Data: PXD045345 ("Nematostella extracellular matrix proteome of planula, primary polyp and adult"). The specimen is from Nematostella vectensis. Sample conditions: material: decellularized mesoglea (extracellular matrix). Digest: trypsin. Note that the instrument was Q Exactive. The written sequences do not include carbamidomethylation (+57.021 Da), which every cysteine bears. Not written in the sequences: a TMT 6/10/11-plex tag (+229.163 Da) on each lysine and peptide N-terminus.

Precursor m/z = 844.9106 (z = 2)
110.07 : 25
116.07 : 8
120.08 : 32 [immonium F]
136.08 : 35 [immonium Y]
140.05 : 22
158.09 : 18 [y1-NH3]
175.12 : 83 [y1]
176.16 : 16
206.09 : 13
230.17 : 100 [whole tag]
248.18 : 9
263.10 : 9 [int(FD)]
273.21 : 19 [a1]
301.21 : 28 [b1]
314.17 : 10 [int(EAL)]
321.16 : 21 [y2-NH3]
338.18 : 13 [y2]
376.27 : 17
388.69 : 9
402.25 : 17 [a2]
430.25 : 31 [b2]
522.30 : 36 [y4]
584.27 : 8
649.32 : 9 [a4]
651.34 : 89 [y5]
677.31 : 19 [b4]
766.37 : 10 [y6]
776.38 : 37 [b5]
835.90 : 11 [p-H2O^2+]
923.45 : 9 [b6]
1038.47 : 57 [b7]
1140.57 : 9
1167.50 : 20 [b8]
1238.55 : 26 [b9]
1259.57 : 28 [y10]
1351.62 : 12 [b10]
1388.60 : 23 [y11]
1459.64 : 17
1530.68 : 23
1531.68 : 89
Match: AESCVFDEALYR
Confidence: very strong, 99%
PTMs: only the fixed ones
Protein's organism: Nematostella vectensis
Specificity: one end was not made by the enzyme
Order taken from the database: S3-C4